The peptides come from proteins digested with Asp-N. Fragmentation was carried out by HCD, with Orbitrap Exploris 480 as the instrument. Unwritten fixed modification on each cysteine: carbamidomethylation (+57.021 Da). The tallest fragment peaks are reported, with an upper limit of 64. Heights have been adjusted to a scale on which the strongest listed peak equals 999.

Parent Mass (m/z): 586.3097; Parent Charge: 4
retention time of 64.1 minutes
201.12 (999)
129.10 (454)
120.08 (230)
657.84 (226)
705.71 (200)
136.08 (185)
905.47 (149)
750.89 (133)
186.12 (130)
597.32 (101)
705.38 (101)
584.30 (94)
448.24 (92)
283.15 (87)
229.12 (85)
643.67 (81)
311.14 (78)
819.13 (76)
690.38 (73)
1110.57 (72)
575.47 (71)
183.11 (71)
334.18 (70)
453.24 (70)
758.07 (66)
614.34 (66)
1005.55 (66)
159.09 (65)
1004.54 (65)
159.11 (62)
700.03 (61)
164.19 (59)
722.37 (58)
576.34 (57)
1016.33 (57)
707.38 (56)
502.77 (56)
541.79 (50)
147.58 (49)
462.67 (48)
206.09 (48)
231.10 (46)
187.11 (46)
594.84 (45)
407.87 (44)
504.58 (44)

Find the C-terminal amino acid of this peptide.
Alanine, symbol A.

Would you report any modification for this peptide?
No, none.

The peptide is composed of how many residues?
20 residues.

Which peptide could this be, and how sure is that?
DLGKWNKSVFYVNTNKKTEA (confidence 0.99)

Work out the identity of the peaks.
{"201.12": "a2", "120.08": "immonium F", "657.84": "y11++", "705.71": "y18+++ M+1", "136.08": "immonium Y", "905.47": "y8", "750.89": "y13++", "186.12": "internal-GK", "705.38": "y18+++", "584.30": "y10++", "448.24": "y4", "283.15": "internal-FY-CO", "229.12": "b2", "643.67": "y16+++", "311.14": "internal-FY", "690.38": "y6", "334.18": "internal-SVF", "453.24": "y8++", "1005.55": "y9 M+1", "159.09": "immonium W", "1004.54": "y9", "159.11": "internal-SV-CO", "576.34": "y5", "707.38": "y12++", "502.77": "y9++", "231.10": "internal-TE", "187.11": "internal-SV"}

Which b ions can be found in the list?
b2.

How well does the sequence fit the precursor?
+1.3 ppm, based on a calculated m/z of 586.3089.